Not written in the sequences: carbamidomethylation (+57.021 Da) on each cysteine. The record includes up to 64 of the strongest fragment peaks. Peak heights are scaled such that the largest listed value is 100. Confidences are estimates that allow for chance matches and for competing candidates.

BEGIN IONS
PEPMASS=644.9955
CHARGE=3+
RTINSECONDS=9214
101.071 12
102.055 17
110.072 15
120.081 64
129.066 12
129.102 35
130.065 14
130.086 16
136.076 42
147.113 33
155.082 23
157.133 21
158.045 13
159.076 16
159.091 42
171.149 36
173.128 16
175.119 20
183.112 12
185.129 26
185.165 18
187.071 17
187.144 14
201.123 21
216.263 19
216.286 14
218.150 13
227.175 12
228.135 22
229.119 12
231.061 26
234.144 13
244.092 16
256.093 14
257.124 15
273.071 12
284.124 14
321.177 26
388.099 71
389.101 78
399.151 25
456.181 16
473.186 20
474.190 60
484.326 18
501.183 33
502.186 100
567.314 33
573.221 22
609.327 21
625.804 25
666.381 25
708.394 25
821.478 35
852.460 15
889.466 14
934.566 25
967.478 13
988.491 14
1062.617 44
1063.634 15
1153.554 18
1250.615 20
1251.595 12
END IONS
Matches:
1. VVADGAGLPGEDWVFVSSK (prob. 99%)
Modified residues: none; Calculated monoisotopic mass: 1931.9629 Da; Error: +0.9 ppm; Intensity explained: 31%; Backbone bonds with an ion: 9 of 18; From protein: GDP-L-fucose synthase (GFUS, Q13630)
Explained peaks: 120.081 (imm(F)), 159.091 (imm(W)), 171.149 (a_2), 129.102 (y_1-18), 147.113 (y_1), 567.314 (y_5), 321.177 (y_3), 399.151 (internal-PGED), 625.804 (y_11^2), 666.381 (y_6), 1250.615 (y_11), 1153.554 (y_10), 102.055 (imm(E)), 244.092 (internal-ADG), 130.086 (y_1-17), 852.460 (y_7), 284.124 (internal-PGE), 234.144 (y_2), 967.478 (y_8)
Probably co-isolated: GAVGALLVYDIAK, charge 2, m/z 645.38; its peaks: 129.066 (b_2), 218.150 (y_2), 228.135 (b_3), 609.327 (y_5), 708.394 (y_6), 821.478 (y_7), 934.566 (y_8), 1062.617 (y_10)

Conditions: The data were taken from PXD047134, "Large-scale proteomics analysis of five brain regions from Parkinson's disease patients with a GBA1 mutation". The origin of the sample is Homo sapiens. Sample conditions: material: brain tissue; clinical group: idiopathic Parkinson's disease. Proteins were subjected to digestion with trypsin. Recorded with HCD fragmentation (instrument: Q Exactive HF).